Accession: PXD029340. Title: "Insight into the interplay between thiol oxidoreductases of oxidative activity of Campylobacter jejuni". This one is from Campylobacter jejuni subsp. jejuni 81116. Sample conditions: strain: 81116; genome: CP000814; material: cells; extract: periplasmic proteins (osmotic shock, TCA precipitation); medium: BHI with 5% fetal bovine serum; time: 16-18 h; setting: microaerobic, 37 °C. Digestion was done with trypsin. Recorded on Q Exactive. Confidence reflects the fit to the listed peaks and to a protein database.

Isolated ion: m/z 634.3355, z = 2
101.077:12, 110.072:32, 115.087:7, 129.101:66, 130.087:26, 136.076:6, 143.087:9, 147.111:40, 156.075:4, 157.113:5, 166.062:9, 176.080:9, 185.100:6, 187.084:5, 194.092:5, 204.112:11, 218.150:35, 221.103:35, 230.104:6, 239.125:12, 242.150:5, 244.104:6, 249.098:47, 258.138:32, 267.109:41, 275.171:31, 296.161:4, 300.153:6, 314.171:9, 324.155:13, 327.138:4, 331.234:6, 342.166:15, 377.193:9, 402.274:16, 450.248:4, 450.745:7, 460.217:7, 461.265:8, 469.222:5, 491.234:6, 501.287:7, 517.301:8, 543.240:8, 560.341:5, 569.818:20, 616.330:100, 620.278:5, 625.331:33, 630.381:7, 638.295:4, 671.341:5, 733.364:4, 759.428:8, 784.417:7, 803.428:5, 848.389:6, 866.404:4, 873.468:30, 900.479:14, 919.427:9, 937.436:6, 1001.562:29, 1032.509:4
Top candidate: EHKNEIDALAK
Estimated confidence: almost certain
Modifications: none
Bonds covered: 10 of 10
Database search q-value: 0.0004
Order taken from the database: none
Assigned peaks:
101.077:12 n/a, 110.072:32 H immonium, 115.087:7 n/a, 129.101:66 y1-H2O, 130.087:26 y1-NH3, 136.076:6 n/a, 143.087:9 n/a, 147.111:40 y1, 156.075:4 n/a, 157.113:5 n/a, 166.062:9 n/a, 176.080:9 n/a, 185.100:6 n/a, 187.084:5 n/a, 194.092:5 n/a, 204.112:11 n/a, 218.150:35 y2, 221.103:35 n/a, 230.104:6 n/a, 239.125:12 n/a, 242.150:5 n/a, 244.104:6 n/a, 249.098:47 b2-H2O, 258.138:32 n/a, 267.109:41 b2, 275.171:31 n/a, 296.161:4 n/a, 300.153:6 IDA internal, 314.171:9 n/a, 324.155:13 n/a, 327.138:4 n/a, 331.234:6 y3, 342.166:15 n/a, 377.193:9 b3-H2O, 402.274:16 y4, 450.248:4 n/a, 450.745:7 n/a, 460.217:7 b8-H2O++, 461.265:8 n/a, 469.222:5 b8++, 491.234:6 b4-H2O, 501.287:7 y9++, 517.301:8 y5, 543.240:8 n/a, 560.341:5 n/a, 569.818:20 y10++, 616.330:100 n/a, 620.278:5 b5-H2O, 625.331:33 prec-H2O++, 630.381:7 y6, 638.295:4 b5, 671.341:5 n/a, 733.364:4 b6-H2O, 759.428:8 y7, 784.417:7 n/a, 803.428:5 n/a, 848.389:6 b7-H2O, 866.404:4 b7, 873.468:30 y8, 900.479:14 n/a, 919.427:9 b8-H2O, 937.436:6 b8, 1001.562:29 y9, 1032.509:4 b9-H2O